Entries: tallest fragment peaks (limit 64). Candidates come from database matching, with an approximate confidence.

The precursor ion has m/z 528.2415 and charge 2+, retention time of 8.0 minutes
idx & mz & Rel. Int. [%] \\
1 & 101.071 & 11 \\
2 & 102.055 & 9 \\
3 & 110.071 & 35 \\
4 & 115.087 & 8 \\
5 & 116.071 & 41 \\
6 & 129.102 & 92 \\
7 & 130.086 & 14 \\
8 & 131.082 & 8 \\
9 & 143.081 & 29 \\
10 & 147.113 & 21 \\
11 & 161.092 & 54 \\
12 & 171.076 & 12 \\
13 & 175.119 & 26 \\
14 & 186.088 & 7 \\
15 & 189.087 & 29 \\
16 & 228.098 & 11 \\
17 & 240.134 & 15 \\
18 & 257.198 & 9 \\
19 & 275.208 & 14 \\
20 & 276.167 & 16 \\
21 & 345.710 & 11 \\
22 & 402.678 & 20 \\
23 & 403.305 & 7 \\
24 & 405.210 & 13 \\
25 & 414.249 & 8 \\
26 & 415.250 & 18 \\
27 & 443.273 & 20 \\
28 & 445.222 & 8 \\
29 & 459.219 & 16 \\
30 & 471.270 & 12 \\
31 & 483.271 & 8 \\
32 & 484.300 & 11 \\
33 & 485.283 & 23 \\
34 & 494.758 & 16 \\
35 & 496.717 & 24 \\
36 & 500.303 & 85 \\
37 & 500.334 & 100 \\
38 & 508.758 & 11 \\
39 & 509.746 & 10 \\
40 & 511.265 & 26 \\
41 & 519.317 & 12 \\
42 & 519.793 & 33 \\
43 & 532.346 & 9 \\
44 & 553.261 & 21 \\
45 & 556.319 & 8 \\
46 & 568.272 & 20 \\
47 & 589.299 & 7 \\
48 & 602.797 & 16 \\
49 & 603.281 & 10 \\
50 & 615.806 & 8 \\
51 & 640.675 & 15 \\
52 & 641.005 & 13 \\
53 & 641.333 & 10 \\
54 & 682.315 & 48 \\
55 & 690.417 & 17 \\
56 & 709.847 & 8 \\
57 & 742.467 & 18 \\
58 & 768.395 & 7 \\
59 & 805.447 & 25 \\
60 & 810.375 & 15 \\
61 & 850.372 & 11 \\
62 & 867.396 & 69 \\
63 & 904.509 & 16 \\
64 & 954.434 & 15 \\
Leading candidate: TSGQNYETR, confident, 99%
Monoisotopic mass: 1054.4680 Da; Error: +0.5 ppm; Protein match: Thioredoxin reductase (Amuc_1269, B2URK9); Species: Akkermansia muciniphila; Neutral mass: 1054.468 Da; Residues whose order the peaks leave open: none
Fragment annotation: {"175.119": "y1", "276.167": "y2", "405.210": "y3", "568.272": "y4", "682.315": "y5", "810.375": "y6", "867.396": "y7", "954.434": "y8", "189.087": "b2", "850.372": "y7-17", "171.076": "b2-18", "228.098": "b3-18", "161.092": "a2", "101.071": "imm Q", "102.055": "imm E"}

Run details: Sample species: Akkermansia muciniphila ATCC BAA-835. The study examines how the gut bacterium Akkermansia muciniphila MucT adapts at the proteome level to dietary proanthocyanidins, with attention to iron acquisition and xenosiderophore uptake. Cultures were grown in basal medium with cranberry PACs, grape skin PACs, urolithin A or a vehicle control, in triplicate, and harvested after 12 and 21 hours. Sample details: strain: MucT (ATCC BAA-835); material: cells; medium: basal medium; treatment: vehicle control; time: 21 h. Digested with trypsin. The instrument was Orbitrap Exploris 480, and the fragmentation method was HCD.